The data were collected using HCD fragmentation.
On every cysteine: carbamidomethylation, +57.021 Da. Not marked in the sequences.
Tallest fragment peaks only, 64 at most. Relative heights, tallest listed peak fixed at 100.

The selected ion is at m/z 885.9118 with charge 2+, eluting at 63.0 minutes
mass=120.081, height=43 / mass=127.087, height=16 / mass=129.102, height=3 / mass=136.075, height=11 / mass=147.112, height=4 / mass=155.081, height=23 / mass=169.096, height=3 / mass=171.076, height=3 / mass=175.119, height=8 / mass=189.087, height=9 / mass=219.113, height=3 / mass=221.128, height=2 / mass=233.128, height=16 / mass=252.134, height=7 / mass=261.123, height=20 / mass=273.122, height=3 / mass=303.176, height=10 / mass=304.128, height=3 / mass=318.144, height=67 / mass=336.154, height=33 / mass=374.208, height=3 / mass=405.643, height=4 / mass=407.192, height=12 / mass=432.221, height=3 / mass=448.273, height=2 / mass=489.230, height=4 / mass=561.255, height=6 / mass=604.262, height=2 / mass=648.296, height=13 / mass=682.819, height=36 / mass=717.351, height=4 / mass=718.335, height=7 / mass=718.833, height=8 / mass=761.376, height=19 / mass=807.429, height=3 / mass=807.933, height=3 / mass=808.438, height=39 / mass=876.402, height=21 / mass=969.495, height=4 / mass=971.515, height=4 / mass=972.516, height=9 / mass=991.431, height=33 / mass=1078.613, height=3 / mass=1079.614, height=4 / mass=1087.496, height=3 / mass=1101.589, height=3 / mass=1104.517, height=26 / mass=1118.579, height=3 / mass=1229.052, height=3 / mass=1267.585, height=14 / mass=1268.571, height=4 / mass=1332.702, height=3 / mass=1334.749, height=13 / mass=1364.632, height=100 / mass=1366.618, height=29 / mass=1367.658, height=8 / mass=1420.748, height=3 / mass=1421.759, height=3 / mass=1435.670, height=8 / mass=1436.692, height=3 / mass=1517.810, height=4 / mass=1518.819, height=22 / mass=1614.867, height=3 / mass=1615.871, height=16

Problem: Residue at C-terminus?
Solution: Residue: arginine (R).

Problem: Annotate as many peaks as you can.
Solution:
120.081 → immonium F
136.075 → immonium Y
169.096 → int. AP
171.076 → b2-H2O+
175.119 → y1+
189.087 → b2+
219.113 → int. FA
233.128 → int. PY-CO
261.123 → int. PY
303.176 → y2+
318.144 → b3-H2O+
336.154 → b3+
374.208 → int. PYI
407.192 → b4+
432.221 → y3+
489.230 → int. PYID
561.255 → y4+
604.262 → int. PYIDD
648.296 → y5+
682.819 → y11++
718.335 → y12++
718.833 → y12++ iso1
761.376 → y6+
876.402 → y7+
991.431 → y8+
1087.496 → y9-NH3+
1104.517 → y9+
1267.585 → y10+
1364.632 → y11+
1435.670 → y12+

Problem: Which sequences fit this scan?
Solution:
#1 STFAPYIDDLSEEQR (high)

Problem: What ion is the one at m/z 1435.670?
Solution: The peak at m/z 1435.670 is assigned to y12+, which represents the last 12 residues (APYIDDLSEEQR), charge 1+.

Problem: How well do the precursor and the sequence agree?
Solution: m/z calculated: 885.9127. Resulting error: -1.0 ppm.

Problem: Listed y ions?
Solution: y1, y2, y3, y4, y5, y6, y7, y8, y9, y10, y11 and y12.